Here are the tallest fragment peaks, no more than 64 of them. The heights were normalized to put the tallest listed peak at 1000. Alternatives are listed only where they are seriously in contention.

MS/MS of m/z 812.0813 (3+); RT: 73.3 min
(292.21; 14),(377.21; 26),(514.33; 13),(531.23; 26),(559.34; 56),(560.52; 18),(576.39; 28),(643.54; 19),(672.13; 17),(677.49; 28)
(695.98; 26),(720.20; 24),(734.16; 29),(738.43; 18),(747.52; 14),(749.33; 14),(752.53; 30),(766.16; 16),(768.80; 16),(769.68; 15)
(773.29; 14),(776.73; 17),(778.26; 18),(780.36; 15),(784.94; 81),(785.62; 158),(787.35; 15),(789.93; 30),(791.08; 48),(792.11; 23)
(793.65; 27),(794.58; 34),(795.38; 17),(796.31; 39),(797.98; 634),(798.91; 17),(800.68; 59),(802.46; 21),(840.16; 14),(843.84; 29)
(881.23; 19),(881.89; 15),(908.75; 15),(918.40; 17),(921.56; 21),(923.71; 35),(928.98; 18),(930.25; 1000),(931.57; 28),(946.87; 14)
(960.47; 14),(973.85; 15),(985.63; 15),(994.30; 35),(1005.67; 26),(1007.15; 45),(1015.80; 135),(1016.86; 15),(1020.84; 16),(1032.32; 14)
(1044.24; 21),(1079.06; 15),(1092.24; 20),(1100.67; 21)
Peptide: YAGLK(+43.01)PEELPTC(+57.02)ESLKDTIAR
Confidence: fair
Could also be: (+43.01)-YAGLKPEELPTC(+57.02)ESLKDTIAR (speculative)
The fragments leave the site open.
Interpreted peaks (first sequence): {"y16++": 930.25, "b7-NH3": 785.62, "y17++": 1015.80, "b5-NH3": 559.34, "y13++": 752.53, "b8": 931.57, "b5": 576.39, "a4": 377.21, "y12++": 695.98, "b7": 802.46, "y19++": 1100.67, "b5-NH3 isotope": 560.52}

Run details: The sample material stems from Mus musculus. Proteins were cut into peptides with trypsin. Recorded on LTQ Orbitrap Elite. Low-resolution MS/MS; allow 0.5 m/z on fragment masses.